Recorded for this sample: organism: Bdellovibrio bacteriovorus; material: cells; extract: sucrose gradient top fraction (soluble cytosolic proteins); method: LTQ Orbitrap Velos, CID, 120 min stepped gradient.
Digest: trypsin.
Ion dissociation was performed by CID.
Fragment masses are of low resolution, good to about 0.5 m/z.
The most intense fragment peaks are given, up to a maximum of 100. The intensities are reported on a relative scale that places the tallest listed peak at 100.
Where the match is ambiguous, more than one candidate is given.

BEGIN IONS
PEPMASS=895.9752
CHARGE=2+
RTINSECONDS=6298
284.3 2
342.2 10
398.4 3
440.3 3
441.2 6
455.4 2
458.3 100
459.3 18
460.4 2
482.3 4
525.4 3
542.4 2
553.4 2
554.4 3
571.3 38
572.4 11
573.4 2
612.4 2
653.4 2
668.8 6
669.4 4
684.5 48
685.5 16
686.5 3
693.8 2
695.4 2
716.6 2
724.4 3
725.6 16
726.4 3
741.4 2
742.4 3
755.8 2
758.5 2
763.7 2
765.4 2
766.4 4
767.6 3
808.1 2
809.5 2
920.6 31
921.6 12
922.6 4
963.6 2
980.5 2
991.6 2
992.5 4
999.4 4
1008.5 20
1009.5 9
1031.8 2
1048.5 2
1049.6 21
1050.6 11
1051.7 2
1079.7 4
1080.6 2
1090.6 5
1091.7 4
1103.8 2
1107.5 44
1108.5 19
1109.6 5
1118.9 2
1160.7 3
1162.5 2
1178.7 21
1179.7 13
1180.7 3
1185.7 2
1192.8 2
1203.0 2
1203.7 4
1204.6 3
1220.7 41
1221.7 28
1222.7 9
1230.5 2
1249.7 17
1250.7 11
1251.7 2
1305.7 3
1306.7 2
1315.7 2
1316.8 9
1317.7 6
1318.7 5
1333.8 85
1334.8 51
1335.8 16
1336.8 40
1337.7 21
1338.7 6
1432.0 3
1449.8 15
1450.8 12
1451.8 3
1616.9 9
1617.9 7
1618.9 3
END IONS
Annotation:
458.3	y4
571.3	y5 +I
684.5	y6 +I
920.6	y8 +HV
1049.6	y9 +E
1178.7	y10 +E
1249.7	y11 +A
1336.8	y12 +S
1449.8	y13 +L
725.6	y13^2
342.2	b3 +NNI
455.4	b4 +L
542.4	b5 +S
742.4	b7 +AE
1008.5	b9 +EH
1107.5	b10 +V
1220.7	b11 +I
1333.8	b12 +I
1616.9	b15 +PAD
440.3	y4-H2O
441.2	y4-NH3
553.4	y5-H2O
1160.7	y10-H2O
724.4	b7-H2O
1090.6	b10-NH3
1203.7	b11-NH3
1315.7	b12-H2O
1316.8	b12-NH3
1079.7	a10
1192.8	a11
1305.7	a12
459.3	y4 M+1
572.4	y5 M+1
685.5	y6 M+1
921.6	y8 M+1
1009.5	b9 M+1
1050.6	y9 M+1
1091.7	b10-NH3 M+1
1108.5	b10 M+1
1179.7	y10 M+1
1204.6	b11-NH3 M+1
1221.7	b11 M+1
1250.7	y11 M+1
1317.7	b12-NH3 M+1
1334.8	b12 M+1
1337.7	y12 M+1
1450.8	y13 M+1
1617.9	b15 M+1
Assignment: NNILSAEEHVIIPADR (0.99)
PTMs: none; Chemical formula: C77H127N23O26; Mass error: +2.0 ppm; Species: Bdellovibrio bacteriovorus; Measured neutral mass: 1789.936 Da